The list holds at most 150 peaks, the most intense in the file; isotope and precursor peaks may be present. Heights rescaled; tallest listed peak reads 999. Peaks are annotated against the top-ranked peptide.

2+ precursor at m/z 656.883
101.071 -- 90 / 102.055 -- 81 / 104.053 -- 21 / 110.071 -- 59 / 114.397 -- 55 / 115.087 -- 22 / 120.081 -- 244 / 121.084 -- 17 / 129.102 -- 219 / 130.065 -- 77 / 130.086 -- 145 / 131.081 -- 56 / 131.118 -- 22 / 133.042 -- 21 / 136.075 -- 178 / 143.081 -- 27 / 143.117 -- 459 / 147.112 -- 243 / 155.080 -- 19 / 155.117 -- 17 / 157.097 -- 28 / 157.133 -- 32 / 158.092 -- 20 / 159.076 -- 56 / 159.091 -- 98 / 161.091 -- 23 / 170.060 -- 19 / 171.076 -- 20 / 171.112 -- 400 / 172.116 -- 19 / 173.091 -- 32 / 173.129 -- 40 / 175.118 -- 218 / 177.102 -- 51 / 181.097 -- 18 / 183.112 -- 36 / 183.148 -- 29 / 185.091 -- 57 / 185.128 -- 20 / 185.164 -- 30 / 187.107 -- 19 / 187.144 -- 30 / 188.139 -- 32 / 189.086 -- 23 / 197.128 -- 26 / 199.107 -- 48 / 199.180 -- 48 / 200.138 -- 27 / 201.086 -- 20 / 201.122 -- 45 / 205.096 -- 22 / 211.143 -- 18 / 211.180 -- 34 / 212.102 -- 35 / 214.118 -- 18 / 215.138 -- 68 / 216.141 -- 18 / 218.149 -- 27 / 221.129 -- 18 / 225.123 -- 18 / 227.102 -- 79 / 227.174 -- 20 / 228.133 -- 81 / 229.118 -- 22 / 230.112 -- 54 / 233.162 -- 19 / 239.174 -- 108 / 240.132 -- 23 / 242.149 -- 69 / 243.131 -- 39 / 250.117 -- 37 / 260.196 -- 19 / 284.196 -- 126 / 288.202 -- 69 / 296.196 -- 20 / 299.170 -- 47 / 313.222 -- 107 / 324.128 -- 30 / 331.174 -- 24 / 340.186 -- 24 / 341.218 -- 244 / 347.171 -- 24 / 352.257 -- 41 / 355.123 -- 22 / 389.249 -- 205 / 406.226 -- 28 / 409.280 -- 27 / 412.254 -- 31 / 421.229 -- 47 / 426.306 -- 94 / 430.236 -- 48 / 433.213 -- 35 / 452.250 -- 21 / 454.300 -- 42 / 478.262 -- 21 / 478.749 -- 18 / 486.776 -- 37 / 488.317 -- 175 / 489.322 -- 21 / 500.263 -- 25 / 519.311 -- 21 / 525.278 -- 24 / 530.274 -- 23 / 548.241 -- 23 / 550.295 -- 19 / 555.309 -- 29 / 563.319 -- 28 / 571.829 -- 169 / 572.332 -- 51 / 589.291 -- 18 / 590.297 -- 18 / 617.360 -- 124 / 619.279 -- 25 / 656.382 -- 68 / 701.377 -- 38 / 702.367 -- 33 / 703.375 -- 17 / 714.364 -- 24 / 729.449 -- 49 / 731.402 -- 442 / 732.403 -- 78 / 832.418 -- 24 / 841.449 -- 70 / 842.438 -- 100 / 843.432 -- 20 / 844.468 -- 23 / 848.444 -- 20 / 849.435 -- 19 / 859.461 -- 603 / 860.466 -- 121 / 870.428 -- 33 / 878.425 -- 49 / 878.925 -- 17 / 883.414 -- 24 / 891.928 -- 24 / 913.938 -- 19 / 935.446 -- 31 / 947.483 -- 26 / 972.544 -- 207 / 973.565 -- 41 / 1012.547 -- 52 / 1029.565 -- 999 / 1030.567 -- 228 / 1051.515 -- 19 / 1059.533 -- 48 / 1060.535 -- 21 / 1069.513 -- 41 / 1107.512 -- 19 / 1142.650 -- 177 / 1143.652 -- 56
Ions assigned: 101.071 = Imm-Q, 102.055 = Imm-E, 143.117 = a2, 158.092 = y1-NH3, 171.112 = b2, 172.116 = b2 isotope, 173.129 = internal-VT-CO, 175.118 = y1, 183.112 = internal-VT-H2O, 187.144 = internal-TL-CO, 197.128 = internal-TL-H2O, 199.180 = internal-II-CO, 201.122 = internal-VT, 215.138 = internal-TL, 216.141 = internal-TL isotope, 227.174 = internal-II, 229.118 = internal-EV, 242.149 = internal-LQ, 284.196 = b3, 288.202 = y2, 299.170 = internal-GLQ, 313.222 = a4, 341.218 = b4, 389.249 = y3, 412.254 = internal-IGLQ, 421.229 = y7-H2O++, 426.306 = a5, 430.236 = y7++, 454.300 = b5, 478.262 = y8-NH3++, 486.776 = y8++, 488.317 = y4, 489.322 = y4 isotope, 563.319 = y10-NH3++, 571.829 = y10++, 572.332 = y10++ isotope, 617.360 = y5, 731.402 = y6, 732.403 = y6 isotope, 841.449 = y7-H2O, 842.438 = y7-NH3, 859.461 = y7, 860.466 = y7 isotope, 972.544 = y8, 1012.547 = y9-NH3, 1029.565 = y9, 1030.567 = y9 isotope, 1142.650 = y10, 1143.652 = y10 isotope
Proposed sequence: GIIGLQNEVTLR
Chance of being right: 0.99
Modifications: none
Chemical formula: C57H101N17O18
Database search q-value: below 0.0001
Protein match: Ricin B lectin domain-containing protein (AXG93_2646s1090, A0A176W4Q4)
Precursor neutral mass: 1311.751 Da

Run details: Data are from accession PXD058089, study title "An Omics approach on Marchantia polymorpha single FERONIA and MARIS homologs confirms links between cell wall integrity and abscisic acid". Taxon: Marchantia polymorpha. Experimental condition: run type: fraction series; material: thallus with rhizoids; pooled conditions: Tak-1, Tak-2, Mpfer-1, Mpmri-1; extract: strong cation exchange fractionation; fraction: SCX fraction 8. Digestion was done with trypsin. Instrument and fragmentation method: Q Exactive Plus, HCD.